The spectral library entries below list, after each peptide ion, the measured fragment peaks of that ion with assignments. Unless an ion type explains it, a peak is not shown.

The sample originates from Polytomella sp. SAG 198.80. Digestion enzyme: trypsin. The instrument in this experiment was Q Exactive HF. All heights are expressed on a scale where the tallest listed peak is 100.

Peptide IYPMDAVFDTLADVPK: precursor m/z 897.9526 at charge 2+
120.0808 2% = immonium F
136.0753 6% = immonium Y
201.1054 6% = internal-PM-CO
229.0988 4% = internal-PM
244.1650 16% = y2+
249.1586 8% = a2+
277.1540 4% = b2+
286.1399 2% = internal-DAV
300.1554 3% = internal-LAD
318.1106 2% = internal-MDA
343.2339 4% = y3+
344.1267 26% = internal-PMD
364.1488 2% = internal-FDT
383.1934 2% = internal-ADVP
401.2040 3% = internal-DTLA
415.1639 36% = internal-PMDA
458.2571 4% = y4+
514.2299 17% = internal-PMDAV
529.2984 5% = y5+
743.4212 23% = y7+
790.3851 4% = b7+
858.4470 29% = y8+
1005.5255 100% = y9+
1104.5833 27% = y10+
1290.6399 56% = y12+
Chance of being right: 0.99

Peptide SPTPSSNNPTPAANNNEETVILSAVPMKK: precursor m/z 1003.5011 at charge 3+
129.1016 3% = y1-H2O+
157.0965 1% = a2+
169.0964 2% = internal-PA
171.1122 1% = internal-AV
185.0918 3% = b2+
199.1078 2% = internal-PT
201.1228 2% = internal-TV
229.0972 3% = internal-PM
240.1334 2% = internal-PAA
257.1970 2% = y2-H2O+
258.1430 1% = a3+
260.1429 1% = internal-MK
275.2073 4% = y2+
286.1389 2% = b3+
354.1763 2% = internal-PAAN
357.1944 16% = internal-PMK
386.1669 2% = internal-PSSN
468.2185 4% = internal-PAANN
485.2865 3% = y9-NH3++
500.2107 8% = internal-PSSNN
503.2983 99% = y4+
582.2590 4% = internal-PAANNN
602.3663 8% = y5+
671.3029 6% = b7+
673.4070 9% = y6+
760.4333 40% = y7+
768.3168 25% = b8-NH3+
785.3383 43% = b8+
873.5197 87% = y8+
965.4189 51% = b10-H2O+
983.4358 100% = b10+
986.6096 73% = y9+
1013.5292 39% = y19++
1085.6694 52% = y10+
1151.5204 29% = b12+
1186.7097 65% = y11+
1222.5498 26% = b13+
1315.7399 38% = y12+
Chance of being right: 0.95

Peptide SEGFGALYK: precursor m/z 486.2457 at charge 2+
120.0809 4% = immonium F
129.1025 3% = y1-H2O+
130.0865 2% = y1-NH3+
136.0757 6% = immonium Y
147.1127 4% = y1+
189.0869 30% = a2+
217.0818 15% = b2+
242.1499 5% = internal-GAL
262.1186 8% = internal-GFG
274.1034 5% = b3+
276.1345 2% = internal-FGA
292.1653 4% = y2-H2O+
310.1761 28% = y2+
333.1552 13% = internal-GFGA
423.2603 14% = y3+
494.2959 7% = y4+
551.3196 34% = y5+
698.3848 10% = y6+
755.4099 100% = y7+
Chance of being right: 0.99

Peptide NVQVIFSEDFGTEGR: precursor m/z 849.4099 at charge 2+
175.1191 2% = y1+
186.1236 3% = a2+
200.1391 1% = internal-VQ-CO
214.1188 3% = b2+
228.1341 4% = internal-VQ
232.1407 2% = y2+
342.1770 13% = b3+
441.2461 7% = b4+
488.2839 2% = internal-QVIF
519.2535 3% = y5+
666.3206 24% = y6+
734.3400 2% = y13-NH3++
781.3500 10% = y7+
910.3872 10% = y8+
997.4205 36% = y9+
1144.4894 100% = y10+
1257.5695 98% = y11+
1356.6345 42% = y12+
1467.6599 15% = y13-NH3+
1484.6863 24% = y13+
Chance of being right: 0.99

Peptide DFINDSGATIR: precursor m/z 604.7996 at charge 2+
120.0810 5% = immonium F
175.1190 7% = y1+
216.0979 3% = internal-SGA
235.1076 18% = a2+
263.1031 11% = b2+
517.3076 8% = y5+
587.3089 9% = y6-NH3+
719.3654 31% = y7+
816.3856 19% = y8-NH3+
833.4114 100% = y8+
929.4805 11% = y9-NH3+
946.4982 33% = y9+
Chance of being right: 0.99